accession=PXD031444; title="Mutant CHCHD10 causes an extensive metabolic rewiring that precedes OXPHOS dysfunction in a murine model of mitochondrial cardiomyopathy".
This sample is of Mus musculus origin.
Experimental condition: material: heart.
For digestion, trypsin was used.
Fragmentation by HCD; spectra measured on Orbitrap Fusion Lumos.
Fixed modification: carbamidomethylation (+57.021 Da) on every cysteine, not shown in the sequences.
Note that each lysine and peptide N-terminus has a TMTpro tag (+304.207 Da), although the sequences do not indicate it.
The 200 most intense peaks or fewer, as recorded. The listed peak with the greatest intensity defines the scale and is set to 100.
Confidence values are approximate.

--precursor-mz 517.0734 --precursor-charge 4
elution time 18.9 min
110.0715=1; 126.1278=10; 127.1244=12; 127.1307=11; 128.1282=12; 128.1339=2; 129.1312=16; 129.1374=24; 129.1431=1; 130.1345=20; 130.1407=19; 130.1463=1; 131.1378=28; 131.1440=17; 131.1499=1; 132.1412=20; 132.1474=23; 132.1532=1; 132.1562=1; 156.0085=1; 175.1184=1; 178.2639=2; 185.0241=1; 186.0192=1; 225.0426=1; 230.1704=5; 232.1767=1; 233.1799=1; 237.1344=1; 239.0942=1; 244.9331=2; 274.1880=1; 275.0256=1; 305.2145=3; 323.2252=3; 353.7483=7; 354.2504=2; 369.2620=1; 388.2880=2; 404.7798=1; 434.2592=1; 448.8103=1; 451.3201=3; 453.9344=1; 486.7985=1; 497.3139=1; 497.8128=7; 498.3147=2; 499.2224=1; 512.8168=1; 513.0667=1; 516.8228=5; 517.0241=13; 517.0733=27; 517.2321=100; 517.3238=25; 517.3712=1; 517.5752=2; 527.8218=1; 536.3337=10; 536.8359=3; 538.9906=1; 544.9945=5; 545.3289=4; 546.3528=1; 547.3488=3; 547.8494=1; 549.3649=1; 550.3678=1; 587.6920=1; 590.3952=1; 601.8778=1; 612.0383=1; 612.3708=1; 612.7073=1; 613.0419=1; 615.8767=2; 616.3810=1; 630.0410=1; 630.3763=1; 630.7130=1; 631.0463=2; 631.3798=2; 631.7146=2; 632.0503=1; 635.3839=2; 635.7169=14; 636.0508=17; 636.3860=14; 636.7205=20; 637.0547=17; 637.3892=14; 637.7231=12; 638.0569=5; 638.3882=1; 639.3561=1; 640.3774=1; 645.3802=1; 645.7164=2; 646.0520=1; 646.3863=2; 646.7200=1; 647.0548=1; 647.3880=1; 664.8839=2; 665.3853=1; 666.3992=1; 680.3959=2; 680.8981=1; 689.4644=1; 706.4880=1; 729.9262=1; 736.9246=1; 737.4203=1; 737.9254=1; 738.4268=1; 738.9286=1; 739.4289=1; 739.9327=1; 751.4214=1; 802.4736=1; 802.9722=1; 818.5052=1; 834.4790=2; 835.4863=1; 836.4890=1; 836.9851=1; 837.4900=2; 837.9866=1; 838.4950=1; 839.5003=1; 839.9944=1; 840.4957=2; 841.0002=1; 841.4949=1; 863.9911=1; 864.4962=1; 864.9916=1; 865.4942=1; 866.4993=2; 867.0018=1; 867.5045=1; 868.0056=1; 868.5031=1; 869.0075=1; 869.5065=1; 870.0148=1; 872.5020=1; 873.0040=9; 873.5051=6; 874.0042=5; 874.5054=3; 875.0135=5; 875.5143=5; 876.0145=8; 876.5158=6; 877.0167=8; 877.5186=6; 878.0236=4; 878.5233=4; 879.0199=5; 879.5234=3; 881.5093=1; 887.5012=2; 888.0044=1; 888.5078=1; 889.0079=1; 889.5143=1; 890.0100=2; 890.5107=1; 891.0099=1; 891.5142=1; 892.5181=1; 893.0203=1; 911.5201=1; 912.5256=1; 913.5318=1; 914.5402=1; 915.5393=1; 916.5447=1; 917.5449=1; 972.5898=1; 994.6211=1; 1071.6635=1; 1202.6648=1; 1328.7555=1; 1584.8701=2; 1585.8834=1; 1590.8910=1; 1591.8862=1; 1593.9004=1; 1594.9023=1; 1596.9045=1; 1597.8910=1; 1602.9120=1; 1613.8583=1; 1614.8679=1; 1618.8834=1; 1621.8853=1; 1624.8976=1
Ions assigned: 131.1378 (reporter), 517.0733 (prec 4+), 517.3238 (prec 4+ iso1), 129.1374 (reporter), 132.1474 (reporter), 130.1345 (reporter), 132.1412 (reporter), 130.1407 (reporter), 131.1440 (reporter), 129.1312 (reporter), 127.1244 (reporter), 128.1282 (reporter), 127.1307 (reporter), 536.3337 (y6 2+), 126.1278 (reporter), 497.8128 (b4 2+), 353.7483 (y3 2+), 536.8359 (y6 2+ iso1), 305.2145 (cleaved tag), 547.3488 (b5 2+), 451.3201 (y1), 664.8839 (y9 2+), 517.5752 (prec 4+ iso2), 498.3147 (b4 2+ iso1), 680.3959 (b7 2+), 354.2504 (y3 2+ iso1), 128.1339 (reporter), 615.8767 (b6 2+), 110.0715 (imm. H), 512.8168 (prec-NH3 4+), 369.2620 (b1 2+), 1071.6635 (y6), 818.5052 (y4-NH3), 513.0667 (prec-NH3 4+ iso1), 680.8981 (b7 2+ iso1), 453.9344 (b7 3+), 665.3853 (y9 2+ iso1), 689.4644 (y3-NH3), 538.9906 (b9 3+), 590.3952 (y2-NH3), 1328.7555 (y9), 132.1532 (reporter), 547.8494 (b5 2+ iso1), 131.1499 (reporter), 527.8218 (y6-NH3 2+), 729.9262 (b8 2+), 129.1431 (reporter), 404.7798 (b2 2+), 130.1463 (reporter), 616.3810 (b6 2+ iso1), 706.4880 (y3), 972.5898 (y5), 486.7985 (y5 2+), 994.6211 (b4)
Candidates, best first:
- KAADVHEVRK - 99%
Modified residues: only the fixed ones
Error: +0.9 ppm
Matched intensity: 43%
Bonds covered: 8 of 9
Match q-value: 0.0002
Protein's organism: Mus musculus
Observed mass: 2064.264 Da
Stretches of unproven order: A3-D4